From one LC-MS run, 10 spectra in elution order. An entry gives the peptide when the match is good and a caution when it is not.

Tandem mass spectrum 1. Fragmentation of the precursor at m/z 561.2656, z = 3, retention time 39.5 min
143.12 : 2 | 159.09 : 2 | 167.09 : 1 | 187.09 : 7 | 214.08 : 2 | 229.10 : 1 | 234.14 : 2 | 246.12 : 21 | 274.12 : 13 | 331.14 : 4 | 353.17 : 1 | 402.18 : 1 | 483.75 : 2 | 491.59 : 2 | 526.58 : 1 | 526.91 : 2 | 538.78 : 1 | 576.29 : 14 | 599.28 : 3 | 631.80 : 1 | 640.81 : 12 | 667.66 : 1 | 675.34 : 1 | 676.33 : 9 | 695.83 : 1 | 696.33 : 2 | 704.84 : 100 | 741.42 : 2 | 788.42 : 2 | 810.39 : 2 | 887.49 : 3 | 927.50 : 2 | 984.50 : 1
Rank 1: SWGAEGQRPGFGYGGR, 0.90
Assigned peaks: 810.39 (y8), 483.75 (y9²⁺), 576.29 (y11²⁺), 640.81 (y12²⁺), 676.33 (y13²⁺), 704.84 (y14²⁺), 274.12 (b2), 331.14 (b3), 402.18 (b4), 631.80 (y12-H2O²⁺), 695.83 (y14-H2O²⁺), 696.33 (y14-NH3²⁺), 246.12 (a2), 159.09 (immonium W)

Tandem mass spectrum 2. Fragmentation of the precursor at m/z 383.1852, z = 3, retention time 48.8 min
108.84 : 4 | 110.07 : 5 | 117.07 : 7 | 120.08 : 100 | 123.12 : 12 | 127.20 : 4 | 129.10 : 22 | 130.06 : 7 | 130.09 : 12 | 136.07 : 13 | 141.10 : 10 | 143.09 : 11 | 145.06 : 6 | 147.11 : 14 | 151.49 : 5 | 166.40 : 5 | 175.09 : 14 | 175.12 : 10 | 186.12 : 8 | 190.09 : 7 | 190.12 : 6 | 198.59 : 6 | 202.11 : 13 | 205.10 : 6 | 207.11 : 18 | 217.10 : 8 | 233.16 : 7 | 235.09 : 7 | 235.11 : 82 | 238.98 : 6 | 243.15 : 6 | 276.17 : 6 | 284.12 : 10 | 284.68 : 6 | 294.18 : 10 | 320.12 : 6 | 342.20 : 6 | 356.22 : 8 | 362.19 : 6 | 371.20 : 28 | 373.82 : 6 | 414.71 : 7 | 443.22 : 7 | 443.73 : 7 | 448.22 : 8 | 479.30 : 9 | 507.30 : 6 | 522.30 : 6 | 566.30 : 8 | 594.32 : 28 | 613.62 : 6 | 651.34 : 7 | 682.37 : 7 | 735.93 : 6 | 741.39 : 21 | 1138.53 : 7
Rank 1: DFGSFDK[Carbamidomethyl]FK, 0.70 or DFGSFD[Carbamidomethyl]KFK, 0.05 or something unlisted, 0.25
Localization is not certain.
Assigned peaks for the first candidate: 147.11 (y1), 294.18 (y2), 479.30 (y3), 594.32 (y4), 741.39 (y5), 371.20 (y5²⁺), 414.71 (y6²⁺), 443.22 (y7²⁺), 320.12 (b3), 129.10 (y1-H2O), 130.09 (y1-NH3), 362.19 (y5-H2O²⁺), 235.11 (a2), 117.07 (int GS-CO), 145.06 (int GS), 205.10 (int FG), 448.22 (int FDK[Carbamidomethyl]), 120.08 (immonium F), 443.73 (y7²⁺+i)

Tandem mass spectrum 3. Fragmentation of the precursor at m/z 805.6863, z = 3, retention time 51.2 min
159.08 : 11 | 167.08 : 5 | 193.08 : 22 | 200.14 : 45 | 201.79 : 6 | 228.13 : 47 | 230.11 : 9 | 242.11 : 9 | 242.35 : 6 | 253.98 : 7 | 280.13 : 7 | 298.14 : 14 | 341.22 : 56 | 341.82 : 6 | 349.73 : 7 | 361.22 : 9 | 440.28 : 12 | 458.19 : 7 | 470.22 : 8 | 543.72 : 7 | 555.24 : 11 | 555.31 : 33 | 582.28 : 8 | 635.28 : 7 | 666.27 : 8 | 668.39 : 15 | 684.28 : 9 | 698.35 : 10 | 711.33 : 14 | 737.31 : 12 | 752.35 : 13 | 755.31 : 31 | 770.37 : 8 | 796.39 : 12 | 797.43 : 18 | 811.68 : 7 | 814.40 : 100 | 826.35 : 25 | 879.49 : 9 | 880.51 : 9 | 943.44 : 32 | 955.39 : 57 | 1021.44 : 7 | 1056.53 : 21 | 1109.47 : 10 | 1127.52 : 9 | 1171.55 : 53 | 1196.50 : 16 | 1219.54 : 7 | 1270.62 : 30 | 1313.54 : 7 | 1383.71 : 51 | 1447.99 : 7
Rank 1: EAPAEGEAAEPGSPTAAEGEAASAASS, 0.90
Assigned peaks: 193.08 (y2), 1021.44 (y12), 1219.54 (y14), 298.14 (b3), 555.24 (b6), 684.28 (b7), 755.31 (b8), 826.35 (b9), 955.39 (b10), 1109.47 (b12), 1196.50 (b13), 280.13 (b3-H2O), 666.27 (b7-H2O), 737.31 (b8-H2O), 230.11 (int AAS), 242.11 (int PGS), 470.22 (int PTAAE)

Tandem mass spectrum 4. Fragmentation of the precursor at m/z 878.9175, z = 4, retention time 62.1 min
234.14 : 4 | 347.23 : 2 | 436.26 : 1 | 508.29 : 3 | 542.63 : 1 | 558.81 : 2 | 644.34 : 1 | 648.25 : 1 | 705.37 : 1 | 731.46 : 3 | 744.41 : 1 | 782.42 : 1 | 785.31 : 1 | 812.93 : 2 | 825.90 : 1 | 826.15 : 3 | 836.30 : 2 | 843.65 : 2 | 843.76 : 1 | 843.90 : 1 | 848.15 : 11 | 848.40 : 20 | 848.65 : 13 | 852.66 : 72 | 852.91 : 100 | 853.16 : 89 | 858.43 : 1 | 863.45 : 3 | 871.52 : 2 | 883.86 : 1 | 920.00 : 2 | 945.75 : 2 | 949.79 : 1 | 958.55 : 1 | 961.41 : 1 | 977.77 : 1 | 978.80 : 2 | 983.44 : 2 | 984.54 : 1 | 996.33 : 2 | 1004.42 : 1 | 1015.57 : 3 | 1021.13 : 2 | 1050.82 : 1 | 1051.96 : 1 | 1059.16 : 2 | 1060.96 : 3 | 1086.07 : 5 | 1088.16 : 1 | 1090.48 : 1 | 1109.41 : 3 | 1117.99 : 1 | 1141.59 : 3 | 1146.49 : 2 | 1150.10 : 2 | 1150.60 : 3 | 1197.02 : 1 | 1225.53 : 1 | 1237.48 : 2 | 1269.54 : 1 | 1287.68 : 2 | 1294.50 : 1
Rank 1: no reliable match

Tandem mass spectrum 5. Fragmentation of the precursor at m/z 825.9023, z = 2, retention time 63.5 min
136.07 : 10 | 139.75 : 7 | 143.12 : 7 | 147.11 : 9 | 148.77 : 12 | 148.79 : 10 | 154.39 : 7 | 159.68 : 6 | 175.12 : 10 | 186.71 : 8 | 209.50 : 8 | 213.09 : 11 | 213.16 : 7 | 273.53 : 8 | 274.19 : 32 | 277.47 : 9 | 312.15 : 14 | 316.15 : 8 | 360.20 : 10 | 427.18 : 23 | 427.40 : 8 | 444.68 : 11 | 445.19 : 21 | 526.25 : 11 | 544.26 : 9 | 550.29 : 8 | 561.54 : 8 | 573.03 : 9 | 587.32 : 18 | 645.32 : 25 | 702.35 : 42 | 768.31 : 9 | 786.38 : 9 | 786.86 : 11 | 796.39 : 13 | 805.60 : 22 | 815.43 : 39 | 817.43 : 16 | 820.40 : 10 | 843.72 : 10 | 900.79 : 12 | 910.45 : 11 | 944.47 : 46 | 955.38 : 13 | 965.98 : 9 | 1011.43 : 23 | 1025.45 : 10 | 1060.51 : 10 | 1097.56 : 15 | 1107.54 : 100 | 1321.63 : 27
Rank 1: ESLDVYELDAK[Formyl]QGR, 0.90
Assigned peaks: 175.12 (y1), 360.20 (y3), 587.32 (y5), 702.35 (y6), 815.43 (y7), 944.47 (y8), 1107.54 (y9), 1321.63 (y11), 445.19 (b4), 544.26 (b5), 312.15 (b3-H2O), 427.18 (b4-H2O), 526.25 (b5-H2O), 316.15 (int SLD), 136.07 (immonium Y)

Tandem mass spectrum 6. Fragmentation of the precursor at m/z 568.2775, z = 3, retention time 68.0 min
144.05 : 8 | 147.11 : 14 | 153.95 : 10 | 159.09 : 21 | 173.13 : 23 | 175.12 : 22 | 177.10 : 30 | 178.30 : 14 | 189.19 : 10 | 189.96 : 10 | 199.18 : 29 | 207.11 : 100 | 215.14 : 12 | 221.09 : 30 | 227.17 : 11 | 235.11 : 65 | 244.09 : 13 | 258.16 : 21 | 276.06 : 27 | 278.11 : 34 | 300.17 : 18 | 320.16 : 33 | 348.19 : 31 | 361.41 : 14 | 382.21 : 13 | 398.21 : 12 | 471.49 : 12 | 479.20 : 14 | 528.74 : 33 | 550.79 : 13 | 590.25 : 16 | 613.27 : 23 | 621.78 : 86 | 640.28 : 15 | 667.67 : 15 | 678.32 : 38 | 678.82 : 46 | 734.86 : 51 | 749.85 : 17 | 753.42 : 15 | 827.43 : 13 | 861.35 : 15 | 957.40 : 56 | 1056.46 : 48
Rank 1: SFLIWVNEEDH[Carbamidomethyl]TR, 0.40 or SFLIWVNEED[Carbamidomethyl]HTR, 0.15 or SFLIWVNE[Carbamidomethyl]EDHTR, 0.10 or SFLIWVNEE[Carbamidomethyl]DHTR, 0.10 or something unlisted, 0.25
Localization is not certain.
Assigned peaks for the first candidate: 175.12 (y1), 957.40 (y7), 479.20 (y7²⁺), 1056.46 (y8), 528.74 (y8²⁺), 621.78 (y9²⁺), 678.32 (y10²⁺), 734.86 (y11²⁺), 235.11 (b2), 348.19 (b3), 613.27 (y9-NH3²⁺), 207.11 (a2), 199.18 (int LI-CO), 227.17 (int LI), 244.09 (int NE), 300.17 (int IW), 159.09 (immonium W), 678.82 (y10²⁺+i)

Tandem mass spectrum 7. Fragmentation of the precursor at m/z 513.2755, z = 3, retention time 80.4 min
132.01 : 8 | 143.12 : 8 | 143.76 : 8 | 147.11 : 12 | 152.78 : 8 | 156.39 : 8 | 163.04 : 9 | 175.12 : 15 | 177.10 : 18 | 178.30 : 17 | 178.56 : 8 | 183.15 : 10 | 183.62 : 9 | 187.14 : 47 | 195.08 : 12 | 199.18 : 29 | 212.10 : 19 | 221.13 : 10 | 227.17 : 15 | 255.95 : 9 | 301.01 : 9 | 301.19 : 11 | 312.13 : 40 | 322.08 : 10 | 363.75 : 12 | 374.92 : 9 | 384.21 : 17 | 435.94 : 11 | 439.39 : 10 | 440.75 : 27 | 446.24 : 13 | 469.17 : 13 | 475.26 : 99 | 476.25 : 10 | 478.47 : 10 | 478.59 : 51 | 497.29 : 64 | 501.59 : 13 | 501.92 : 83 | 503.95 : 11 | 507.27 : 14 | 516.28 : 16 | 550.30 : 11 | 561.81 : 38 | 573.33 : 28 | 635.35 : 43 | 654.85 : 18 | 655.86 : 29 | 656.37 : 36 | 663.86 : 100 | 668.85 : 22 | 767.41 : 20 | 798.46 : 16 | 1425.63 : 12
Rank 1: NPGFEIIH[Carbamidomethyl]GLLDR, 0.70 or something unlisted, 0.30
Assigned peaks: 175.12 (y1), 573.33 (y5), 767.41 (y6), 384.21 (y6²⁺), 440.75 (y7²⁺), 497.29 (y8²⁺), 561.81 (y9²⁺), 635.35 (y10²⁺), 663.86 (y11²⁺), 475.26 (y12³⁺), 212.10 (b2), 654.85 (y11-H2O²⁺), 195.08 (b2-NH3), 507.27 (parent-H2O³⁺)

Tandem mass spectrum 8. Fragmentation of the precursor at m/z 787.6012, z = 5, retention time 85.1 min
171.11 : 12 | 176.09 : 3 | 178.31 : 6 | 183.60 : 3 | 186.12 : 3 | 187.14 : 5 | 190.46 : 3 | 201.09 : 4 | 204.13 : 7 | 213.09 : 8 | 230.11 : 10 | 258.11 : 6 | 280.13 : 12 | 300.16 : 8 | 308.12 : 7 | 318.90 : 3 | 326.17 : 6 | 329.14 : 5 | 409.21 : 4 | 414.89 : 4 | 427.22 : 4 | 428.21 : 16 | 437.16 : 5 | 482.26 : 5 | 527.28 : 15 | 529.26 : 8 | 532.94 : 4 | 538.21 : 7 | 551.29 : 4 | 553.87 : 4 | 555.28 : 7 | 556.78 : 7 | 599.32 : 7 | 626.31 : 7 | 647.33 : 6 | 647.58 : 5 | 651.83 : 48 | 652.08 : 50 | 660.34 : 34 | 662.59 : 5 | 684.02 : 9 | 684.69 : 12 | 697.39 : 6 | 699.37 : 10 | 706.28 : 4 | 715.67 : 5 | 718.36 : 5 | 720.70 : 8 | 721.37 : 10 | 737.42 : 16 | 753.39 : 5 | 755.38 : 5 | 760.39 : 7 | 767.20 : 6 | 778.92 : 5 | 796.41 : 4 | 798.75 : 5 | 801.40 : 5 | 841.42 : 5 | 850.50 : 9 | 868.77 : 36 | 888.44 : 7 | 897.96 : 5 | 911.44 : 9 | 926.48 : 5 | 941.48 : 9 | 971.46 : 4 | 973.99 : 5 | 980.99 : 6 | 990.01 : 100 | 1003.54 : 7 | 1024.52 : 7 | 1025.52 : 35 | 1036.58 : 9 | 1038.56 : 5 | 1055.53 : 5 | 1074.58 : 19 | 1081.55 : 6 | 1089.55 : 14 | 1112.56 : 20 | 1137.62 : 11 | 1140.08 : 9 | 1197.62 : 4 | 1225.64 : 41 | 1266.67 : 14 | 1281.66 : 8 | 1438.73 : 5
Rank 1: VAEQVGIDKGDIPDLTQAPSSLMETLEQHLNTLE[Carbamidomethyl]GK, 0.10 or VAEQVGIDKGDIPDLTQAPSSLMETLEQH[Carbamidomethyl]LNTLEGK, 0.05 or VAEQVGIDKGDIPDLTQAPSSLM[Carbamidomethyl]ETLEQHLNTLEGK, 0.05 or VAEQVGIDKGDIPD[Carbamidomethyl]LTQAPSSLMETLEQHLNTLEGK, 0.05 or something unlisted, 0.75
Localization is not certain.
Assigned peaks for the first candidate: 204.13 (y2), 409.21 (y10³⁺), 941.48 (y25³⁺), 171.11 (b2), 300.16 (b3), 428.21 (b4), 527.28 (b5), 697.39 (b7), 1112.56 (b11), 556.78 (b11²⁺), 1225.64 (b12), 186.12 (y2-H2O), 897.96 (y15-H2O²⁺)

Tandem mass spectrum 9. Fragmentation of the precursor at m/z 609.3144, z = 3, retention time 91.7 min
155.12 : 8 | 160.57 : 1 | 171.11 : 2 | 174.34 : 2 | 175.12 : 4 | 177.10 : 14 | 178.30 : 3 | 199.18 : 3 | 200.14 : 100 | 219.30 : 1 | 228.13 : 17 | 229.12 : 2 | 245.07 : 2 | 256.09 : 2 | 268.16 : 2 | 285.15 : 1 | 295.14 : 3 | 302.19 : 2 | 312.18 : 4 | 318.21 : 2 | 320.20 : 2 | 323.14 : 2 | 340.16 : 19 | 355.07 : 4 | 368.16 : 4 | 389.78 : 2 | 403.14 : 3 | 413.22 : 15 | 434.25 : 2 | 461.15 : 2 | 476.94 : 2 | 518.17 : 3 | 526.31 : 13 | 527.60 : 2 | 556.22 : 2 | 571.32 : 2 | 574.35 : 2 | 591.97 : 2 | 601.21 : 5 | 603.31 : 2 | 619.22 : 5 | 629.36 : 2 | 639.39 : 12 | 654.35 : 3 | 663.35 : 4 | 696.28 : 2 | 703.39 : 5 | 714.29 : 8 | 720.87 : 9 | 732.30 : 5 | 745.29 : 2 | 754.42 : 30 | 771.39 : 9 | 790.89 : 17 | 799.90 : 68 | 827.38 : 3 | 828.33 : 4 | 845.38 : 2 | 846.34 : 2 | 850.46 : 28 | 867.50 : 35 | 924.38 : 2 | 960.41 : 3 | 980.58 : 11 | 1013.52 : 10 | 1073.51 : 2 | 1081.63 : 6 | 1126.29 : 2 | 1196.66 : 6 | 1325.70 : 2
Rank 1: [Carbamidomethyl]-GLGTDEDTIIDIITHR, 0.65 or something unlisted, 0.35
Assigned peaks: 175.12 (y1), 312.18 (y2), 413.22 (y3), 526.31 (y4), 639.39 (y5), 320.20 (y5²⁺), 754.42 (y6), 867.50 (y7), 434.25 (y7²⁺), 980.58 (y8), 1081.63 (y9), 1196.66 (y10), 1325.70 (y11), 663.35 (y11²⁺), 720.87 (y12²⁺), 771.39 (y13²⁺), 799.90 (y14²⁺), 228.13 (b2), 285.15 (b3), 745.29 (b7), 846.34 (b8), 654.35 (y11-H2O²⁺), 790.89 (y14-H2O²⁺), 828.33 (b8-H2O), 200.14 (a2), 603.31 (parent-H2O³⁺), 171.11 (int LG), 229.12 (int ID), 245.07 (int DE), 403.14 (int GTDE), 461.15 (int TDED)

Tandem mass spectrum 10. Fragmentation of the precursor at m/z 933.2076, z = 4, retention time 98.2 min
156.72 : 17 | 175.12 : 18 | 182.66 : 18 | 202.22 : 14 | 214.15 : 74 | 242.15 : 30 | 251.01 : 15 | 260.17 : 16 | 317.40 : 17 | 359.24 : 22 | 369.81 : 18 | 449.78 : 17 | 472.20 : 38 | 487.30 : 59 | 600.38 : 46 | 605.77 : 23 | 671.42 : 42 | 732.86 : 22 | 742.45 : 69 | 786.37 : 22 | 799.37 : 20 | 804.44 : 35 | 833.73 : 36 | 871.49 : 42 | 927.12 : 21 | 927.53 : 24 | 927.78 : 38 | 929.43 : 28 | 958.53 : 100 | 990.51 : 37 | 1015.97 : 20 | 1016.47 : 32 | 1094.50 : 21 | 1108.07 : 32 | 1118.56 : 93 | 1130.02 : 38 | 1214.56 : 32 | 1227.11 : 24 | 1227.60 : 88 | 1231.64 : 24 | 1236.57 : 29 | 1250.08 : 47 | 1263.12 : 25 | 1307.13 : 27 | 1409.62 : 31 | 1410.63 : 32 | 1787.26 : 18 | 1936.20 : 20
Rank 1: [Carbamidomethyl]-LADDVDLEQVANETHGHVGADLAALC[Carbamidomethyl]SEAALQAIR, 0.40 or something unlisted, 0.60
Assigned peaks: 175.12 (y1), 359.24 (y3), 487.30 (y4), 600.38 (y5), 671.42 (y6), 742.45 (y7), 871.49 (y8), 958.53 (y9), 1118.56 (y10), 1231.64 (y11), 242.15 (b2), 472.20 (b4), 799.37 (b7), 786.37 (b22³⁺), 1214.56 (b23²⁺), 1250.08 (b24²⁺), 833.73 (b24³⁺), 214.15 (a2)

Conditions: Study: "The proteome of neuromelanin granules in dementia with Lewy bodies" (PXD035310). The sample was taken from Homo sapiens. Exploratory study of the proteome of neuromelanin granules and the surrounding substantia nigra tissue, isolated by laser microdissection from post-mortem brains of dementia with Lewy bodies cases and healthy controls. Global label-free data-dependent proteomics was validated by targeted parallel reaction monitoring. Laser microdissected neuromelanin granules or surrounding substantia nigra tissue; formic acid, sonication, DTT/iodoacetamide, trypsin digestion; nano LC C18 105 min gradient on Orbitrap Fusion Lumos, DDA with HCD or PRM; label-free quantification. Protease: trypsin. For these measurements the instrument was Orbitrap Fusion Lumos and fragmentation was done by HCD.